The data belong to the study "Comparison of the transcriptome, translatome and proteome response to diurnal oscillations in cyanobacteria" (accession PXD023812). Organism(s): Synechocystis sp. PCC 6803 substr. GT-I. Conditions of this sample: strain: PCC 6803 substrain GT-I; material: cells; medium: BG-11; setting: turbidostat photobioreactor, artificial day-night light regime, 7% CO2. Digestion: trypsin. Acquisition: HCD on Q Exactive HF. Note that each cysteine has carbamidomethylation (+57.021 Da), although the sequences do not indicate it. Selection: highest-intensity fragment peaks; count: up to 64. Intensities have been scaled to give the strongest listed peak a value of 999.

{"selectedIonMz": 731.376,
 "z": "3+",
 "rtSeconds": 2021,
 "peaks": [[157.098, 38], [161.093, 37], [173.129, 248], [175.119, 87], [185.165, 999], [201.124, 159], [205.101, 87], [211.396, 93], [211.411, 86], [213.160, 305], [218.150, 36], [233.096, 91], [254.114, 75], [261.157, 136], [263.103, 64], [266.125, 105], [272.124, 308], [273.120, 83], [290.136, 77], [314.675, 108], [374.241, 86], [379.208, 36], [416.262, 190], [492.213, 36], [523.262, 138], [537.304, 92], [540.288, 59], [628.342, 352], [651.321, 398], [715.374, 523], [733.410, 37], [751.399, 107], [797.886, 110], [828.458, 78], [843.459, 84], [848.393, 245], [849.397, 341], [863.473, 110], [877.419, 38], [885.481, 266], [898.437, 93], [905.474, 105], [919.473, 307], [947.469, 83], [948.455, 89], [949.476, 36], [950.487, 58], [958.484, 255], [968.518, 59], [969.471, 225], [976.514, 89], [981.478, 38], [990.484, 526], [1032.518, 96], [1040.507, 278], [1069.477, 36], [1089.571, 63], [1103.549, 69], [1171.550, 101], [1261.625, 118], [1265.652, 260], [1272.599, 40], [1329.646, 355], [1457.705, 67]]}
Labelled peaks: [(175.12, "y1 +R"), (416.26, "y3 +LQ"), (628.34, "y5 +PD"), (314.68, "y5^2+"), (715.37, "y6 +S"), (828.46, "y7 +L"), (885.48, "y8 +G"), (1032.52, "y9 +M(ox)"), (1103.55, "y10 +A"), (1329.65, "y12 +PE"), (1457.71, "y13 +Q"), (797.89, "y14^2+ +H"), (990.48, "y18^2+"), (213.16, "b2 +VI"), (863.47, "b8"), (1089.57, "b10 +PE"), (968.52, "y9-64"), (1265.65, "y12-64"), (958.48, "y18-64^2+"), (981.48, "y18-18^2+"), (185.17, "a2"), (173.13, "int(IS-28)"), (201.12, "int(IS)"), (266.13, "int(HQ)"), (273.12, "int(SGQ)"), (379.21, "int(QIH)")]
Suggested sequence: VISGQIHQPEAM(ox)GLSPDLQR (99%)
Modified residues: oxidation on M12
Elemental formula: C93H154N28O31S
Matched intensity: 55%
Bond coverage: 12 of 19
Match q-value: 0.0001
Species: Synechocystis sp.
Neutral mass: 2191.106 Da